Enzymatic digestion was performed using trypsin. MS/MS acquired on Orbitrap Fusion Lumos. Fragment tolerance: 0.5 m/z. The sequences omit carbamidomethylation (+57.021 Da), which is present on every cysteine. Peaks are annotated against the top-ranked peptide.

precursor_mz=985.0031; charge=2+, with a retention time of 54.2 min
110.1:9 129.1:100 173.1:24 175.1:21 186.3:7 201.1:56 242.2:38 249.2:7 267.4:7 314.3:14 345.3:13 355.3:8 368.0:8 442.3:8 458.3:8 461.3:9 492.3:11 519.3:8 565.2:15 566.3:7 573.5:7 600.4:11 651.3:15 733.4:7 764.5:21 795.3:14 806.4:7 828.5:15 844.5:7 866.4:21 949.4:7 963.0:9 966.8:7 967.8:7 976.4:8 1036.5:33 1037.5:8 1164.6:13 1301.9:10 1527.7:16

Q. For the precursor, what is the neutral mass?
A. Take the m/z, subtract 1.00728, multiply what remains by 2, and you get 1967.992 Da.

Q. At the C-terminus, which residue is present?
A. R, that is, arginine.

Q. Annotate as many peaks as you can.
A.
175.1: y1
565.2: y4
795.3: y6
866.4: y7
1036.5: y9
1164.6: y10
1527.7: y13
764.5: y13(2+)
828.5: y14(2+)
201.1: b2
314.3: b3
442.3: b4
458.3: b8-H2O(2+)
173.1: a2
651.3: b6-NH3 or y11(2+)
110.1: imm. H
566.3: y4 isotope
1037.5: y9 isotope

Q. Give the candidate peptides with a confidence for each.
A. SLLKPEHQGLATEVMCR
Estimated probability: 0.99
Other possibilities: none found

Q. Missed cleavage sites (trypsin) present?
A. None present.